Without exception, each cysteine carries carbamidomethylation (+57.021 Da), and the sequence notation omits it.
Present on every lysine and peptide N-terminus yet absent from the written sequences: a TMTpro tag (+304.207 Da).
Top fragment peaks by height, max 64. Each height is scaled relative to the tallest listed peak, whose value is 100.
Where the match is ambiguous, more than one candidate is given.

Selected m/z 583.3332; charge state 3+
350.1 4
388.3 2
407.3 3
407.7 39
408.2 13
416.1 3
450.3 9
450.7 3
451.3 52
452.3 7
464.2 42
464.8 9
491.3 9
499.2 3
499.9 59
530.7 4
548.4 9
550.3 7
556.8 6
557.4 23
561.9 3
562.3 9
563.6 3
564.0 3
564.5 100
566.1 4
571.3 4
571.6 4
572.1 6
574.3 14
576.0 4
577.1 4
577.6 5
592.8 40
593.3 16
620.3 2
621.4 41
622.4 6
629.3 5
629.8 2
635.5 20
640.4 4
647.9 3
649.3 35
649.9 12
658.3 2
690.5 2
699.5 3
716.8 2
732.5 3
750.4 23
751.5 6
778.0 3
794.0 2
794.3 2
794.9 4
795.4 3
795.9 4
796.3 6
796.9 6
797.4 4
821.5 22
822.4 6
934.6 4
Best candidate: GEAHDIAEGLK, probability 99%
Modifications: only the fixed ones; Elemental formula: C64[13C]14H128N16[15N]4O24; Theoretical neutral mass: 1746.9761 Da; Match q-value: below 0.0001; Observed mass: 1746.978 Da; Order taken from the database: G1-E2, H4-D5
Peak assignments:
b5++: 407.7
y1: 451.3
y1 isotope: 452.3
b6++: 464.2
b2: 491.3
b7++: 499.9
b3: 562.3
b8++ or y2: 564.5
b9++: 592.8
y3: 621.4
y3 isotope: 622.4
b10++: 649.3
y4: 750.4
y4 isotope: 751.5
y5: 821.5
y5 isotope: 822.4
y6: 934.6

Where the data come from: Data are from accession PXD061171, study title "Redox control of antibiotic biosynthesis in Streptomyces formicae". Sample from Streptomyces formicae. Sample conditions: material: whole-cell biomass; medium: SFM agar; time: 5 days growth. Peptides were produced with trypsin as the protease. Acquired on Orbitrap Eclipse with CID. Fragments were measured at unit resolution, so match them within 0.5 m/z.